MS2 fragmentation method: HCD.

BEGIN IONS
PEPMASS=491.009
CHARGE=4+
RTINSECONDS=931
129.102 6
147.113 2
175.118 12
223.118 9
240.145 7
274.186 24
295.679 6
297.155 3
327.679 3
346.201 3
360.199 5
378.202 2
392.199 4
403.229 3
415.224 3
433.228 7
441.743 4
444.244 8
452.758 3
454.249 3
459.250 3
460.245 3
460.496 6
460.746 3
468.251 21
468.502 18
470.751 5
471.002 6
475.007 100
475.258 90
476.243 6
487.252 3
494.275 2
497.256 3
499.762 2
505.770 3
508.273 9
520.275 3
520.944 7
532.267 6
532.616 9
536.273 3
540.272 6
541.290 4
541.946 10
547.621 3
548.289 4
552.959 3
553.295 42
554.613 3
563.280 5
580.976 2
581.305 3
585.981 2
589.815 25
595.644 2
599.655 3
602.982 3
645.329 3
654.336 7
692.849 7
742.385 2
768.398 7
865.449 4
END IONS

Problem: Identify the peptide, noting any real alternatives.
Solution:
  M(ox)RPPREPAQPPREEVR, high

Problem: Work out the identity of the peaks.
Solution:
| m/z | ion |
|---|---|
| 175.118 | y1 |
| 240.145 | b2-CH4SO |
| 274.186 | y2 |
| 297.155 | internal PAQ |
| 327.679 | b5++ |
| 392.199 | b6++ |
| 403.229 | y3 |
| 415.224 | y14++++ |
| 433.228 | y7-NH3++ |
| 441.743 | y7++ |
| 454.249 | y15++++ |
| 475.007 | precursor-CH4SO++++ |
| 475.258 | precursor-CH4SO++++ iso1 |
| 476.243 | b8++ |
| 497.256 | y8-NH3++ |
| 505.770 | y8++ |
| 520.944 | y13+++ |
| 532.267 | y4 |
| 540.272 | b9++ |
| 541.290 | y9++ |
| 553.295 | y14+++ |
| 563.280 | b14+++ |
| 581.305 | y10-NH3++ |
| 589.815 | y10++ |
| 645.329 | y11-H2O++ |
| 654.336 | y11++ |
| 768.398 | y6-NH3 |
| 865.449 | y7-NH3 |